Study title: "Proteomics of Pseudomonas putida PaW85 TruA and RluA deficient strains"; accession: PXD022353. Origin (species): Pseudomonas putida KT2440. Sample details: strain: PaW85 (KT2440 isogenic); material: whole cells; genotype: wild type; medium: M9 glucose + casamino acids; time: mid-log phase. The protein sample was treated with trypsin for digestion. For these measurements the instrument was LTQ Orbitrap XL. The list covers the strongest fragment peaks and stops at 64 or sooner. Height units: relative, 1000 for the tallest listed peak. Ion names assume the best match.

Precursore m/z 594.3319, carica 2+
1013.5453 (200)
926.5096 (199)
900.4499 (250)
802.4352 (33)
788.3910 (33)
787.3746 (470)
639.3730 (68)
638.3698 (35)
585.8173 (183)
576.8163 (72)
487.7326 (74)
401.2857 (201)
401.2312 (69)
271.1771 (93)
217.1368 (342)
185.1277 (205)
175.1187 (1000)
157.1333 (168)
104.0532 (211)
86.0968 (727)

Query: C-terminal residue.
R = arginine.

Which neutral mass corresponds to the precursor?
1186.649 Da, where the mass equals 2 times (m/z − 1.00728).

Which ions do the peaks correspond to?
175.1187 -> y1, 401.2857 -> y3, 401.2312 -> b3, 787.3746 -> b6, 900.4499 -> b7, 1013.5453 -> b8, 271.1771 -> y2-NH3, 926.5096 -> y7-NH3, 217.1368 -> a2, 585.8173 -> precursor-NH3 2+, 86.0968 -> imm L/I, 104.0532 -> imm M

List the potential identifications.
MLREQEIIR
Probability correct: 98%

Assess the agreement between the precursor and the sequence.
By calculation the m/z is 594.3319, which means an error of 0.0 ppm.

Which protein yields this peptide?
ATP-dependent protease ATPase subunit HslU (hslU, Q88D27), residues 109 to 117.

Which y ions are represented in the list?
y1 and y3.

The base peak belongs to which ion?
At m/z 175.1187 the ion is y1, which denotes the last residue (R), charge 1+.